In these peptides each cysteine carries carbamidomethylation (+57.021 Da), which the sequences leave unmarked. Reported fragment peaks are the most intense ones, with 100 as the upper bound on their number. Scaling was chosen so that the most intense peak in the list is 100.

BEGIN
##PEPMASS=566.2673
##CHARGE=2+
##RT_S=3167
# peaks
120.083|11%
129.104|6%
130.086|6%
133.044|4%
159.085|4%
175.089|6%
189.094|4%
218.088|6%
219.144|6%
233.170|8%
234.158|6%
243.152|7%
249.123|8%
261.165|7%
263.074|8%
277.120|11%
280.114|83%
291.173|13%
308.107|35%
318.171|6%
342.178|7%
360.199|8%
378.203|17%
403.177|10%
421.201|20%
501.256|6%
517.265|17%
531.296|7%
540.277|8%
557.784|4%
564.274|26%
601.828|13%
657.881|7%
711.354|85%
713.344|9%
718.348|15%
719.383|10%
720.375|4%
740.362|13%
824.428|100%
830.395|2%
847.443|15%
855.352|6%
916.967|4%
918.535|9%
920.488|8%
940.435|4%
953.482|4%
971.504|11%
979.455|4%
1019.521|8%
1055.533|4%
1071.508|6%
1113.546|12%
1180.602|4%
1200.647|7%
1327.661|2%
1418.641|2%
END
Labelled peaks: y4 = 378.203, y5 = 564.274, y6 = 711.354, y7 = 824.428, y8 = 971.504, b2 = 308.107, y1-H2O = 129.104, y1-NH3 = 130.086, y8-H2O = 953.482, b3-H2O = 403.177, a1 = 133.044, a2 = 280.114, F immonium = 120.083
Top hit: CFLFWSGSK (99%)
Calculated monoisotopic mass: 1130.5219 Da | Intensity explained: 54% | Bond coverage: 5 of 8 | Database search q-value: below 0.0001

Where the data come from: The proteins underwent trypsin digestion.